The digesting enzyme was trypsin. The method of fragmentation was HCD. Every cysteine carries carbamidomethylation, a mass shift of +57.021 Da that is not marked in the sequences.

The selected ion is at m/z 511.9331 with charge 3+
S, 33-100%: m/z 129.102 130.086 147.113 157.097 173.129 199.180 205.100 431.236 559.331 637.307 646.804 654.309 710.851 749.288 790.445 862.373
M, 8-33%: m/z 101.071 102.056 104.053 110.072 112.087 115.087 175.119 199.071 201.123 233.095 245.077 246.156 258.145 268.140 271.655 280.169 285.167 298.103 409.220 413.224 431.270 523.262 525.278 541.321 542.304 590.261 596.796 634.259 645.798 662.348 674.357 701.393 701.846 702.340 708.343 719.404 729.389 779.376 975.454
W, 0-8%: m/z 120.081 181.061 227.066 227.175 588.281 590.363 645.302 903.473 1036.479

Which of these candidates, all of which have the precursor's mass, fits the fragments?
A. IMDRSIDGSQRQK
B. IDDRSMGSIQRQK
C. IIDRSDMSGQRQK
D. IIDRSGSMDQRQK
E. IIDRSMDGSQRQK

D fits best.

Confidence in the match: confident, 99%
Ion assignments:
- imm Q, 101.071
- imm M, 104.053
- imm R-NH3, 112.087
- y1-H2O, 129.102
- y1-NH3, 130.086
- y1, 147.113
- a2, 199.180
- b2, 227.175
- y2-NH3, 258.145
- y4-NH3^2, 271.655
- y4^2, 280.169
- internal QR, 285.167
- internal QRQ, 413.224
- y3, 431.270
- y4-H2O, 541.321
- y4-NH3, 542.304
- y4, 559.331
- y10-NH3^2, 588.281
- y10^2, 596.796
- y11-H2O^2, 645.302
- y11-NH3^2, 645.798
- y11^2, 654.309
- y5, 674.357
- a7, 701.393
- y12-H2O^2, 701.846
- y12-NH3^2, 702.340
- y12^2, 710.851
- b7, 729.389
- b9, 975.454
- y9, 1036.479